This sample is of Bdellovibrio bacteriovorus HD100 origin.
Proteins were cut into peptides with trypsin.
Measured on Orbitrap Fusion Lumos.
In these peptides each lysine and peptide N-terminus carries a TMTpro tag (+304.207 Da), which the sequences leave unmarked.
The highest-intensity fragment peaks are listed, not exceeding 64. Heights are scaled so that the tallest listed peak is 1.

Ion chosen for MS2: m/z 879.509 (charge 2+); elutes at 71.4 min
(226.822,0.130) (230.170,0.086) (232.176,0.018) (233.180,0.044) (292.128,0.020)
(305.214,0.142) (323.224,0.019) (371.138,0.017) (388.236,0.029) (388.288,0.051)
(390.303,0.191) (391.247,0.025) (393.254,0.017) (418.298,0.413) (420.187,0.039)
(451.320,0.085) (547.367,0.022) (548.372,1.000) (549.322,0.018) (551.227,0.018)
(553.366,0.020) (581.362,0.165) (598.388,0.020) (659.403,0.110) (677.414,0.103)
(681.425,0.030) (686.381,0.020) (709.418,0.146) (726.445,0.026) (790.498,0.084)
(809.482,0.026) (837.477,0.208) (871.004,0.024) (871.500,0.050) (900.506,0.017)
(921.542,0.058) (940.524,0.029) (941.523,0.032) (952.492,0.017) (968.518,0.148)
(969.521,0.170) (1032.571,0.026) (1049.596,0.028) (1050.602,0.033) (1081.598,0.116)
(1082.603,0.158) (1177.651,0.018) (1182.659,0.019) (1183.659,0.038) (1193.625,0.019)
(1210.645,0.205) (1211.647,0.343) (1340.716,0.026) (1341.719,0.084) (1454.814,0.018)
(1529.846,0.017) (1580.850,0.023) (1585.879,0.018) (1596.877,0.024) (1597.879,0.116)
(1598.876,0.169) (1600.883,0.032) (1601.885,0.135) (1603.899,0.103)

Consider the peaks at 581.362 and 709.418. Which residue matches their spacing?
They sit 128.056 apart, and that matches glutamine (Q) (residue mass 128.059).

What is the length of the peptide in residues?
9 residues long.

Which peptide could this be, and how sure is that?
IYQQMLEPK - almost certain, 99%

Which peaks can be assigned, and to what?
548.372 (y2), 418.298 (b1), 837.477 (b4), 1210.645 (b7), 390.303 (a1), 969.521 (b5 isotope), 581.362 (b2), 968.518 (b5), 709.418 (b3), 305.214 (tag ion), 1081.598 (b6), 659.403 (y3-H2O), 677.414 (y3), 451.320 (y1), 790.498 (y4), 921.542 (y5), 420.187 (YQQ internal), 1050.602 (y6 isotope), 941.523 (a5 isotope), 681.425 (a3), 940.524 (a5), 1049.596 (y6), 1032.571 (y6-NH3), 809.482 (a4), 1340.716 (y8), 553.366 (a2), 292.128 (YQ internal), 1193.625 (b7-NH3), 551.227 (YQQM internal), 1177.651 (y7)

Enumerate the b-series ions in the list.
b1, b2, b3, b4, b5, b6 and b7.

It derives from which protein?
NADH-quinone oxidoreductase subunit B (nuoB, Q6MIR4), residues 105 to 113.

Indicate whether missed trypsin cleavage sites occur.
None.